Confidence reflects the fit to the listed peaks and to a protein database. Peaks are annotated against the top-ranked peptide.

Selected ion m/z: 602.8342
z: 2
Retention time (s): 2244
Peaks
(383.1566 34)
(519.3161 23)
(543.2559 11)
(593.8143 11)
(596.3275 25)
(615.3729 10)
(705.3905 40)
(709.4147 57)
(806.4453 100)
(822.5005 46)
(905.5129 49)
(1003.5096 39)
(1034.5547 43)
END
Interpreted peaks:
519.3161  y5
705.3905  y6
806.4453  y7
905.5129  y8
1034.5547  y9
Leading candidate: GLEVTWSSVVK (99%)
Modified residues: none
Calculated mass: 1203.6499 Da
Bonds covered: 5 of 10
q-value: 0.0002
Neutral mass: 1203.654 Da
Stretches of unproven order: G1-L2, S7-K11

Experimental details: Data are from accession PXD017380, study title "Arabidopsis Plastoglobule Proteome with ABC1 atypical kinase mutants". The origin of the sample is Arabidopsis thaliana. Sample conditions: strain: Col-0; time: 2.5 weeks growth; medium: soil, 16 hour photoperiod. Digested with trypsin. Instrument | Q Exactive.